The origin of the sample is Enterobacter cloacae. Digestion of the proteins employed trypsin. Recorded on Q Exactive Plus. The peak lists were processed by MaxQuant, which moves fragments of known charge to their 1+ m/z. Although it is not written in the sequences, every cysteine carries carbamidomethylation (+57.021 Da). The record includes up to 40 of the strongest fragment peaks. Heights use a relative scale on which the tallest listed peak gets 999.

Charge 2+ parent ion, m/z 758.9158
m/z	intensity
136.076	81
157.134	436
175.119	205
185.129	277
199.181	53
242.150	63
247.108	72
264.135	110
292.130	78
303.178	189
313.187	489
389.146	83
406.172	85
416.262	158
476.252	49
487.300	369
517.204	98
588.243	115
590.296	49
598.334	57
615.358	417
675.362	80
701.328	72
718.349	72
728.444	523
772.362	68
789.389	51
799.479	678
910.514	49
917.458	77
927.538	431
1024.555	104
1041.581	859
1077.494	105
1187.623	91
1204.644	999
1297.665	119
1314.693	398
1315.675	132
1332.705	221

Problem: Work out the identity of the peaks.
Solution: 175.119 y_1 +R, 303.178 y_2 +Q, 416.262 y_3 +L, 487.300 y_4 +A, 615.358 y_5 +Q, 728.444 y_6 +L, 799.479 y_7 +A, 927.538 y_8 +Q, 1041.581 y_9 +N, 1204.644 y_10 +Y, 1332.705 y_11 +Q, 185.129 b_2 +AI, 313.187 b_3 +Q, 476.252 b_4 +Y, 590.296 b_5 +N, 718.349 b_6 +Q, 789.389 b_7 +A, 598.334 y_5-NH3, 910.514 y_8-NH3, 1024.555 y_9-NH3, 1187.623 y_10-NH3, 1315.675 y_11-NH3, 701.328 b_6-NH3, 772.362 b_7-NH3, 157.134 a_2, 242.150 internal-IQ, 264.135 internal-QY-CO, 292.130 internal-QY, 406.172 internal-QYN, 136.076 imm Y

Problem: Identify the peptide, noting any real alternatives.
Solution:
1. AIQYNQALQALQR (99%)

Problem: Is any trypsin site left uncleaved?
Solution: The peptide contains none.

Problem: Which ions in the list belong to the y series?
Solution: y1, y2, y3, y4, y5, y6, y7, y8, y9, y10 and y11.

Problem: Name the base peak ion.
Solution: Ion: y_10. m/z: 1204.644. Corresponds to the last 10 residues (YNQALQALQR), charge 1+.